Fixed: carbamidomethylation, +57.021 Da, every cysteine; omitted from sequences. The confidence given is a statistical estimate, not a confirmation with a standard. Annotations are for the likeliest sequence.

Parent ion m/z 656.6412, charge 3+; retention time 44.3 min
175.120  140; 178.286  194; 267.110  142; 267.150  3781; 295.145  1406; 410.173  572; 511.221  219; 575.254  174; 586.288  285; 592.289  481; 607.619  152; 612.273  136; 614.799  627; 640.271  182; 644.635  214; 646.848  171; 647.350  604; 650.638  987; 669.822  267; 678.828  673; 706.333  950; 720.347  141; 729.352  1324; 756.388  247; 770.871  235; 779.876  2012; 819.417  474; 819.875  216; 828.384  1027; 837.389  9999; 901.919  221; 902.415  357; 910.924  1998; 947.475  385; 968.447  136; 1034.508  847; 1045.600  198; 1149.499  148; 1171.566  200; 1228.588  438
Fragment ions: 175.120 [y1], 592.289 [y5], 706.333 [y6], 819.417 [y7], 947.475 [y8], 1034.508 [y9], 1171.566 [y10], 586.288 [y10++], 1228.588 [y11], 614.799 [y11++], 678.828 [y12++], 729.352 [y13++], 779.876 [y14++], 837.389 [y15++], 910.924 [y16++], 607.619 [y16+++], 295.145 [b2], 410.173 [b3], 511.221 [b4], 612.273 [b5], 1149.499 [b10], 575.254 [b10++], 669.822 [y12-H2O++], 720.347 [y13-H2O++], 770.871 [y14-H2O++], 828.384 [y15-H2O++], 901.919 [y16-H2O++], 902.415 [y16-NH3++], 267.150 [a2], 650.638 [parent-H2O+++]
Call: FFDTTQGHSQINGCTVR, 99%
Modified residues: only the fixed ones; Molecular formula: C83H126N26O28S; Backbone bonds with an ion: 13 of 16; Protein's organism: Escherichia coli; Precursor neutral mass: 1966.902 Da; Specificity: one end was not made by the enzyme; Residues whose order the peaks leave open: G13-V16

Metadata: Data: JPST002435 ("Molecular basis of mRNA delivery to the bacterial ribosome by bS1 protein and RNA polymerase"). The sample was obtained from Escherichia coli. Sample details: fraction: peptide SEC fraction 11. The proteins underwent trypsin digestion. Acquired on Orbitrap Fusion Lumos with HCD.